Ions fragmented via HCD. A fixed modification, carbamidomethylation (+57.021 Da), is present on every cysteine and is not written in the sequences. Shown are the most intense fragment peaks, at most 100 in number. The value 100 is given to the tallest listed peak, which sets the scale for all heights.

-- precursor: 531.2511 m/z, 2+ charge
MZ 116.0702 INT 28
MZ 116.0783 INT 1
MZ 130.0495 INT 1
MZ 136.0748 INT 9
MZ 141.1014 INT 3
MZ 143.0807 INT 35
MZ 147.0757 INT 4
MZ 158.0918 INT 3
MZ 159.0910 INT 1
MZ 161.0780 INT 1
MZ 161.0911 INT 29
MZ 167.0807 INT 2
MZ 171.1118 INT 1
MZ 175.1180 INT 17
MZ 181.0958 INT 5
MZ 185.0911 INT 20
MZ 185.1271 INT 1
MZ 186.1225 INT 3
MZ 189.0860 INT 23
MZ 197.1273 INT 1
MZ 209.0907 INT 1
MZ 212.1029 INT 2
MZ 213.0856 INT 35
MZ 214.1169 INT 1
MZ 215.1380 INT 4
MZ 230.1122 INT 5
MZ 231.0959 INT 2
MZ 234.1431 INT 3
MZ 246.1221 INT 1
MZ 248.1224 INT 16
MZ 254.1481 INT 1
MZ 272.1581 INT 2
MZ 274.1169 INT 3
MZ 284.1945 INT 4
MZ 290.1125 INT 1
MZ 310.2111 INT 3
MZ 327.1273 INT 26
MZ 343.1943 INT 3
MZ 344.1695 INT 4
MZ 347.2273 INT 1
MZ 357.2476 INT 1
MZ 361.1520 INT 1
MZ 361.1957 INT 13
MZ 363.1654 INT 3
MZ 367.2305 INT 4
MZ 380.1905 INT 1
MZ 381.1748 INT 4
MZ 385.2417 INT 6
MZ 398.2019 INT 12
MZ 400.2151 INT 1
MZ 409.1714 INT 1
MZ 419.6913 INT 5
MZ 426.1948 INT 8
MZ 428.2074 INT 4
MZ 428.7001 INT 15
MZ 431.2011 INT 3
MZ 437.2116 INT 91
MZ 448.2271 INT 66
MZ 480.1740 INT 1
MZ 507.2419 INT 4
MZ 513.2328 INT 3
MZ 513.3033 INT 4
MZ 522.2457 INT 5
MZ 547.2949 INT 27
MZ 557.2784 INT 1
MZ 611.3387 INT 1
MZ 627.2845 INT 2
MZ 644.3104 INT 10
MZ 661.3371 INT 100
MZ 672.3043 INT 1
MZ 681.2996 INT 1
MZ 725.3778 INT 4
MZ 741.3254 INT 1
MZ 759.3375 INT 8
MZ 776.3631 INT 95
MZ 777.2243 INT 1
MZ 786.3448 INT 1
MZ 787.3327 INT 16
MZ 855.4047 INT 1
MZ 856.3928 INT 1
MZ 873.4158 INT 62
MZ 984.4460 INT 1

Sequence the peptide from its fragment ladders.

Precursor: m/z 531.2511; charge: 2+; neutral mass: 1060.488 Da.

Beginning at water plus a proton (19.018), read the y ions from the C-terminus:
y1 175.1180: +156.1002 = R
y2 361.1957: +186.0777 = W
y3 448.2271: +87.0314 = S
y4 547.2949: +99.0678 = V
y5 661.3371: +114.0422 = N
y6 776.3631: +115.0260 = D
y7 873.4158: +97.0527 = P
Beyond the last y ion, up to the whole peptide (MH+): 188.08 = a gap that could be G + M, or S + T

Sequence with mass gaps: <gap 188.08>PDNVSWR.

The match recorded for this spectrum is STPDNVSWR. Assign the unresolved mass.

Gap 188.08 -> ST (188.080)
The whole peptide comes to 1060.494 Da, against 1060.488 measured.

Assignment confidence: 99%
Assignments:
- 158.0918: y1-NH3
- 159.0910: Imm-W
- 161.0911: a2
- 175.1180: y1
- 185.0911: internal PD-CO
- 186.1225: internal NV-CO
- 189.0860: b2
- 213.0856: internal PD
- 214.1169: internal NV
- 246.1221: internal SW-CO
- 274.1169: internal SW
- 327.1273: internal PDN
- 344.1695: y2-NH3
- 361.1957: y2
- 426.1948: internal PDNV
- 428.2074: y7-H2O^2+
- 428.7001: y7-NH3^2+
- 431.2011: y3-NH3
- 437.2116: y7^2+
- 448.2271: y3
- 522.2457: parent-H2O^2+
- 547.2949: y4
- 644.3104: y5-NH3
- 661.3371: y5
- 759.3375: y6-NH3
- 776.3631: y6
- 855.4047: y7-H2O
- 856.3928: y7-NH3
- 873.4158: y7